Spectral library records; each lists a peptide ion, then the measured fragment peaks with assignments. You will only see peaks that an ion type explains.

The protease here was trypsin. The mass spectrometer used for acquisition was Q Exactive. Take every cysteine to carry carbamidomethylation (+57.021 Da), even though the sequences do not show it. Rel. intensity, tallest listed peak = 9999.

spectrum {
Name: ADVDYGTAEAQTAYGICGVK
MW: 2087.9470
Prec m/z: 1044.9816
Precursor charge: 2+
m/z|Height|Ion
147.113|1273|y1
187.072|2619|b2
215.103|2329|internal-DV
251.104|1073|internal-DY-CO
279.099|1594|internal-DY
286.141|1820|b3
303.204|2176|y3
330.131|1774|internal-DVD
401.168|6279|b4
463.235|8144|y4
536.238|2438|a5
564.231|1908|b5
576.322|1610|y5
621.256|1152|b6
633.342|7865|y6
704.292|1628|b7-H2O
722.303|1586|b7
775.329|1992|b8-H2O
793.339|1164|b8
796.405|7060|y7
867.443|5556|y8
904.370|1318|b9-H2O
922.384|1178|b9
968.491|7714|y9
1079.522|2049|y10-NH3
1096.551|5068|y10
1167.588|9999|y11
1279.614|1194|y12-NH3
1296.632|8232|y12
1367.669|7323|y13
1468.715|3134|y14
1507.736|1462|y15-H2O
1508.721|1614|y15-NH3
1525.738|8700|y15
1688.808|1439|y16
}
Est. probability: 0.99

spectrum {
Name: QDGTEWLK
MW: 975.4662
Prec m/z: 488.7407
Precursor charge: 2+
m/z|Height|Ion
74.061|699|imm T
84.045|2546|imm E-H2O
84.082|1955|imm K-NH3
86.097|3667|imm L/I
101.072|2922|a1
129.103|2976|y1-H2O
130.087|4570|y1-NH3
131.082|1627|internal-GT-CO
147.114|9999|y1
159.077|743|internal-GT
159.093|2129|imm W
226.083|959|b2-H2O
227.067|3005|b2-NH3
244.094|764|b2
260.198|4213|y2
358.194|1255|y6-H2O^2+
385.137|1522|b4-NH3
446.279|3291|y3
479.738|9013|p-H2O^2+
513.197|1816|b5-H2O
514.185|1098|b5-NH3
557.311|1321|y4-H2O
575.322|2817|y4
676.369|842|y5
699.277|2064|b6-H2O
700.268|875|b6-NH3
733.392|3105|y6
812.361|859|b7-H2O
848.422|1378|y7
}
Est. probability: 0.99